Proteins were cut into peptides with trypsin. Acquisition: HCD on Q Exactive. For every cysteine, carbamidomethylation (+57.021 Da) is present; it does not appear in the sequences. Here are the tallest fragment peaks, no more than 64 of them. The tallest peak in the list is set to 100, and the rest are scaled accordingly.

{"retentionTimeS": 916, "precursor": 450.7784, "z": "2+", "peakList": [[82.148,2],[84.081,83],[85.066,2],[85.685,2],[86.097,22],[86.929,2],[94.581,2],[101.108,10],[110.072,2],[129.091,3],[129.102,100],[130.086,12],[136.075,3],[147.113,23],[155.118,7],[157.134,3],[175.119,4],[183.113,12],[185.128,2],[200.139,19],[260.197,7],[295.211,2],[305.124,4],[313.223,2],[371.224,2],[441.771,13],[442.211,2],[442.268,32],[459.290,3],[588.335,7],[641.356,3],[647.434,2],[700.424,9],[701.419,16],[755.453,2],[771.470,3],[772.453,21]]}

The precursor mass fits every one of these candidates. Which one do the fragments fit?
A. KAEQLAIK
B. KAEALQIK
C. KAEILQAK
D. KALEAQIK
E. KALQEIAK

Option D. b and y ions that find a matching peak: 6 for A, 6 for B, 6 for C, 10 for D and 6 for E.

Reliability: 99%
Peak annotations: Imm-K-NH3 84.081 | Imm-L/I 86.097 | a1 101.108 | y1-H2O 129.102 | y1-NH3 130.086 | y1 147.113 | internal AL-CO 157.134 | b2-NH3 183.113 | internal AL 185.128 | b2 200.139 | y2 260.197 | b3-H2O 295.211 | b3 313.223 | y3-NH3 371.224 | prec-H2O(2+) 441.771 | b4 442.268 | y4 459.290 | y5 588.335 | b6 641.356 | y6 701.419 | y7 772.453